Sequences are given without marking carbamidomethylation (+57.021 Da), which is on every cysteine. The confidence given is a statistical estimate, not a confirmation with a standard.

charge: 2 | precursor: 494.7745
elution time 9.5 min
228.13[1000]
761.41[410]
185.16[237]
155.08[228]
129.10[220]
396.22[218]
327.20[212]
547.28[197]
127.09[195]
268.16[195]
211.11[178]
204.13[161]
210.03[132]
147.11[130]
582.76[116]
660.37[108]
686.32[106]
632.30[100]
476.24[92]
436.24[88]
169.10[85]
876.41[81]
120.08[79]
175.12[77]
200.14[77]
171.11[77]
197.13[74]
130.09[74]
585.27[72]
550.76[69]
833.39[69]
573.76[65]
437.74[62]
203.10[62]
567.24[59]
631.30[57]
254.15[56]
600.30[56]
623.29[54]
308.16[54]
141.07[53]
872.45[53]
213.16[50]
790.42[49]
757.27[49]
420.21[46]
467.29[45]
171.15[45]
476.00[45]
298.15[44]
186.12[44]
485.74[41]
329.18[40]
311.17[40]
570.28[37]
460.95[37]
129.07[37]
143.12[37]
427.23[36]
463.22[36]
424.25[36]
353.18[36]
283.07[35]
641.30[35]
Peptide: VQTLAGNGTK
Estimated probability: 0.98
Monoisotopic mass: 987.5349 Da | Mass error: -0.5 ppm | Explained intensity: 41% | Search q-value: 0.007
Annotation: 147.11: y1, 476.24: y5, 547.28: y6, 660.37: y7, 761.41: y8, 228.13: b2, 329.18: b3, 129.10: y1-H2O, 130.09: y1-NH3, 872.45: y9-NH3, 436.24: y9-H2O^2, 211.11: b2-NH3, 311.17: b3-H2O, 424.25: b4-H2O, 200.14: a2

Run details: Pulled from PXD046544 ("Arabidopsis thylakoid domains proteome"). Species: Arabidopsis thaliana. Experimental condition: strain: Col-0; genotype: wild type; material: thylakoid grana fraction. Cleaved with trypsin. Instrument and fragmentation method: Q Exactive, HCD.